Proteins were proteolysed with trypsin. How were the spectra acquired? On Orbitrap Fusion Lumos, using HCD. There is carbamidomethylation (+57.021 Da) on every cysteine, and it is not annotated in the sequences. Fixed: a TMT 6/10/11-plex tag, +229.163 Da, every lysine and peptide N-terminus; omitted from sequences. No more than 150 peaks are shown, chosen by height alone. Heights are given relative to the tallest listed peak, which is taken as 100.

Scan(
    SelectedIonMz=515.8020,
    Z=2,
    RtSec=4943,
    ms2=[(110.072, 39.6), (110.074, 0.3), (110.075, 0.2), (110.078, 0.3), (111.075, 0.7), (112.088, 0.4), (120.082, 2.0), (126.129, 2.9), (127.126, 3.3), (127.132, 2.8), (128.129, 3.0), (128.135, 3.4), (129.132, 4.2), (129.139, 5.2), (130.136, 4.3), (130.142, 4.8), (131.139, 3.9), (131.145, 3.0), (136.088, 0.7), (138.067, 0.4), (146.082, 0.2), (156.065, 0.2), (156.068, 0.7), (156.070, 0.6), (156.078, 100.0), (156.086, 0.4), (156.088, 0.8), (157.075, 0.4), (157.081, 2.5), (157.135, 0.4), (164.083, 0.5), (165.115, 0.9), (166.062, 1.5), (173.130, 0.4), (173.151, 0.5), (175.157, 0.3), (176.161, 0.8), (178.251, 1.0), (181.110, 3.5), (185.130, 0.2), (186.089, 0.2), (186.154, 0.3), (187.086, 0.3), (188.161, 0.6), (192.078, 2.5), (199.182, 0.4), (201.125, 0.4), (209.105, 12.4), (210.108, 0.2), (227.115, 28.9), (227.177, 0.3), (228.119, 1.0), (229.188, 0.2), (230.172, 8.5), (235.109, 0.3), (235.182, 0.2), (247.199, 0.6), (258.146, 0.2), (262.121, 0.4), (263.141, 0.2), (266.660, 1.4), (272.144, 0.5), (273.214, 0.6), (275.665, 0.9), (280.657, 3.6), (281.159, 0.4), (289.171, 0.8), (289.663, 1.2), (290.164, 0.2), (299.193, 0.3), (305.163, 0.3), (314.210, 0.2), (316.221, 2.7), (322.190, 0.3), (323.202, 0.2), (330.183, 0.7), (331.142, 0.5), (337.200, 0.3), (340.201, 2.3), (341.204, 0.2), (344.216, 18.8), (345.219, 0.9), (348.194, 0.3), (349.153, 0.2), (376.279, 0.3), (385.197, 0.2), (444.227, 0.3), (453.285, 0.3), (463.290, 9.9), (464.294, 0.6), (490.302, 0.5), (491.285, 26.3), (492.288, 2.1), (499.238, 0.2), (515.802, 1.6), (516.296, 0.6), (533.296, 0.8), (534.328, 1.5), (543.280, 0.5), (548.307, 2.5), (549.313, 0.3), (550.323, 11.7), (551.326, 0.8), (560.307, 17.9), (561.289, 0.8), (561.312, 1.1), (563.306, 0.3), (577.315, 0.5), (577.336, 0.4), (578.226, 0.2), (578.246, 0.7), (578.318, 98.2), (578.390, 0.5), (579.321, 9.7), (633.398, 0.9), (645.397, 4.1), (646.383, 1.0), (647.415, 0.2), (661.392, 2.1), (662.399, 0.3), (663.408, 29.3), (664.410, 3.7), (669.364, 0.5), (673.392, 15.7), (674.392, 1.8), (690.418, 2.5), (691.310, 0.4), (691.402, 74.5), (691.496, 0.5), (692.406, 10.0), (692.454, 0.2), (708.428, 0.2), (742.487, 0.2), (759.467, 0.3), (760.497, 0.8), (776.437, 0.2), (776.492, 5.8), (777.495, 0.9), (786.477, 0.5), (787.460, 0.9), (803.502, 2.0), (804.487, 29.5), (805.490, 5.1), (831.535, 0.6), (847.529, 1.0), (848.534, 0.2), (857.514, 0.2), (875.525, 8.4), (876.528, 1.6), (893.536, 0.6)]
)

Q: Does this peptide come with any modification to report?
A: No, there is none to report.

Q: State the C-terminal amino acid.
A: Histidine (H).

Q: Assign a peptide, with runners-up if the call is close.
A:
  NFSIIAH - almost certain

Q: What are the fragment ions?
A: 156.078 (y1), 578.318 (b3), 691.402 (b4), 110.072 (immonium H), 804.487 (b5), 663.408 (a4), 227.115 (y2), 491.285 (b2), 344.216 (b1), 560.307 (b3-H2O), 673.392 (b4-H2O), 209.105 (y2-H2O), 550.323 (a3), 692.406 (b4 M+1), 463.290 (a2), 579.321 (b3 M+1), 230.172 (cleaved tag), 875.525 (b6), 776.492 (a5), 129.139 (tag reporter), 805.490 (b5 M+1), 130.142 (tag reporter), 130.136 (tag reporter), 129.132 (tag reporter), 131.139 (tag reporter), 664.410 (a4 M+1), 128.135 (tag reporter), 127.126 (tag reporter), 131.145 (tag reporter), 128.129 (tag reporter), 126.129 (tag reporter), 127.132 (tag reporter), 316.221 (a1), 340.201 (y3), 492.288 (b2 M+1), 120.082 (immonium F), 674.392 (b4-H2O M+1), 876.528 (b6 M+1), 515.802 (prec 2+), 561.312 (b3-H2O M+1), 847.529 (a6), 228.119 (y2 M+1), 345.219 (b1 M+1), 777.495 (a5 M+1), 787.460 (b5-NH3), 551.326 (a3 M+1), 561.289 (b3-NH3), 330.183 (int. FSI-H2O), 464.294 (a2 M+1), 786.477 (b5-H2O), 157.135 (int. IA-CO), 201.125 (int. SI), 199.182 (int. II-CO), 138.067 (y1-H2O), 173.130 (int. SI-CO), 227.177 (int. II), 348.194 (int. FSI), 235.109 (int. FS), 322.190 (y3-H2O), 453.285 (y4), 314.210 (int. SII), 185.130 (int. IA), 857.514 (b6-H2O), 210.108 (y2-H2O M+1), 848.534 (a6 M+1), 341.204 (y3 M+1)

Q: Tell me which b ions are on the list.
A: b1, b2, b3, b4, b5 and b6.